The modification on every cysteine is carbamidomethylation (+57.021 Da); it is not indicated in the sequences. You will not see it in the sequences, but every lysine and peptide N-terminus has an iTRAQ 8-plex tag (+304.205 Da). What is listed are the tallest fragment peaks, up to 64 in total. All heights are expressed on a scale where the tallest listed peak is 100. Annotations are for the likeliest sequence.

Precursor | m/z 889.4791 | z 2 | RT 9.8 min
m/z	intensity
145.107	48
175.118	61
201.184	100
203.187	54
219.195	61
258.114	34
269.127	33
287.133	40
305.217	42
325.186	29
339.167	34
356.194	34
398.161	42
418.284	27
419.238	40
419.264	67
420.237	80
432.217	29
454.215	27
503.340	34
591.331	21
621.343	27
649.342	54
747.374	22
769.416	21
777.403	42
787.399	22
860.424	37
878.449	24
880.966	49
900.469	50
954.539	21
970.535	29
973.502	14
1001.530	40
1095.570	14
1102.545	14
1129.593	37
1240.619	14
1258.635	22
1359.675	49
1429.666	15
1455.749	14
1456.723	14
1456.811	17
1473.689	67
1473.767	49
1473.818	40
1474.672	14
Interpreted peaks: y1 (175.118), y3 (432.217), y6 (787.399), y8 (1001.530), y9 (1129.593), y10 (1258.635), y11 (1359.675), b3 (649.342), b4 (777.403), b5 (878.449), y2-17 (287.133), y10-18 (1240.619), b5-18 (860.424), a3 (621.343), internal QQV (356.194)
Suggested sequence: NTEQTLQQVQER
Reliability: firm
Also possible: nothing close
Modifications: only the fixed ones; Elemental formula: C66[13C]7H124N23[15N]O27; Mass error: +9.2 ppm; Intensity explained: 30%; Source protein: Laminin subunit beta-2 (Lamb2, P15800); Location: 1637-1648; Neutral mass: 1776.944 Da

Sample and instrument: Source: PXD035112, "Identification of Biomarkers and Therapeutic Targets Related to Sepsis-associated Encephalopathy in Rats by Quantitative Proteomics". The biological source of the sample is Rattus norvegicus. Experimental condition: strain: Sprague-Dawley; material: whole brain tissue; time: 24 h after surgery; mixed groups: cecal ligation and puncture sepsis and sham surgery. Protease: trypsin. Instrument = TripleTOF 5600.